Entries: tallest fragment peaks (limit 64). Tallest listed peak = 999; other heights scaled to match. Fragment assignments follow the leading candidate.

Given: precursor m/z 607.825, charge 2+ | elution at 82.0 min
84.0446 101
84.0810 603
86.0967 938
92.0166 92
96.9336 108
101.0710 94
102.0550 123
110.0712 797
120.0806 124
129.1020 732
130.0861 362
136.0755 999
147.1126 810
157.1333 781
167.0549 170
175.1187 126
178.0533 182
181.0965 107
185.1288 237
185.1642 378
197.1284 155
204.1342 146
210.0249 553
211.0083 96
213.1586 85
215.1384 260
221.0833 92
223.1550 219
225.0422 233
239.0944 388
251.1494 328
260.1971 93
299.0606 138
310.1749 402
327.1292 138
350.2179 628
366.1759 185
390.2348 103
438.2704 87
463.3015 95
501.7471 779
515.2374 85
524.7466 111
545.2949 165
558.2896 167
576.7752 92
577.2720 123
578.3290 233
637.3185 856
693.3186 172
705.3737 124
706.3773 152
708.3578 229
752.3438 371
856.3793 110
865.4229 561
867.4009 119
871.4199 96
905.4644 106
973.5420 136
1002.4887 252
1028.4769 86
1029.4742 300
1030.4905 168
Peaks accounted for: 147.1126: y1+ | 310.1749: y2+ | 637.3185: y5+ | 752.3438: y6+ | 865.4229: y7+ | 1002.4887: y8+ | 501.7471: y8++ | 558.2896: y9++ | 213.1586: b2+ | 350.2179: b3+ | 463.3015: b4+ | 578.3290: b5+ | 905.4644: b8+ | 129.1020: y1-H2O+ | 130.0861: y1-NH3+ | 185.1642: a2+ | 223.1550: internal LH-CO | 251.1494: internal LH | 366.1759: internal HID | 84.0446: imm(E-H2O) | 84.0810: imm(K-NH3) | 86.0967: imm(L/I) | 102.0550: imm(E) | 110.0712: imm(H) | 136.0755: imm(Y)
Best hit: VLHIDPTEYK
Confidence: almost certain, 99%
Other possibilities: none in contention
PTMs: none; Elemental formula: C56H87N13O17; Cleavages seen: 7 of 9; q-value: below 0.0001; Protein match: Coatomer subunit alpha (alphaCOP, O77285); Residues: 588-597; Organism: Drosophila melanogaster; Observed mass: 1213.635 Da

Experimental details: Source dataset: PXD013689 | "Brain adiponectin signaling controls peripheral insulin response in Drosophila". The biological source of the sample is Drosophila melanogaster. Protein digestion was performed with trypsin. The peptides were measured on Q Exactive.